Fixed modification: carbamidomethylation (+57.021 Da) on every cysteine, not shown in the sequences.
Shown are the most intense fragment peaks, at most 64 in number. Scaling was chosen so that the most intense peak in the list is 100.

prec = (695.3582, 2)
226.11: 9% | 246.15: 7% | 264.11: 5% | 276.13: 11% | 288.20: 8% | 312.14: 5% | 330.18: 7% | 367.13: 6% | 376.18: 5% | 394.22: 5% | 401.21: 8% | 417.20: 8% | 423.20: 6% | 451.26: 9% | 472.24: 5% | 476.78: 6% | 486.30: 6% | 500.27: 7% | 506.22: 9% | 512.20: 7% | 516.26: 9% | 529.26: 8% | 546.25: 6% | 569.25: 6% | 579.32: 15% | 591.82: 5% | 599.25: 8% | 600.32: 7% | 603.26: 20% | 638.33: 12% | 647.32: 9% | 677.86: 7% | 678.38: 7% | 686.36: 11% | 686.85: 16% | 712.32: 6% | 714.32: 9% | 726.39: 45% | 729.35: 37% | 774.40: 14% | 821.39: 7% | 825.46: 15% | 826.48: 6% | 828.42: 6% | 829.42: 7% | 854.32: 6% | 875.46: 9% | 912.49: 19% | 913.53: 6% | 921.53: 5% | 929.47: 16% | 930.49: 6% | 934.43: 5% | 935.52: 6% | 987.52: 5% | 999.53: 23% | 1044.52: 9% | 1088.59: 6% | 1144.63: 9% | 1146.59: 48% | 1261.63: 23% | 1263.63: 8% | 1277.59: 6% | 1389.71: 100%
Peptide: KDFSSVFQYLR
P(correct): 0.99
PTMs: none
Error: -5.0 ppm
Explained intensity: 45%
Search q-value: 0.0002
Source protein: 3-hydroxyisobutyrate dehydrogenase, mitochondrial (Hibadh, Q99L13)
Organism: Mus musculus
Fragment assignments: 1389.71 is p, 1146.59 is y9, 726.39 is y5, 1261.63 is y10, 999.53 is y8, 912.49 is y7, 686.85 is p-NH3(2+), 579.32 is y4, 825.46 is y6, 686.36 is p-H2O(2+), 226.11 is b2-H2O, 288.20 is y2, 500.27 is y8(2+)

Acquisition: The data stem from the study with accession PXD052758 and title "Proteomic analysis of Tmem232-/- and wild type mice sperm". The analysed material came from Mus musculus. Sample details: material: sperm from caudal epididymis; time: 8 weeks old; multiplexed genotypes: Tmem232 knockout and wild type. Enzyme used for proteolysis: trypsin. The measurements were made on timsTOF Pro. The peak lists were processed by MaxQuant, which moves fragments of known charge to their 1+ m/z.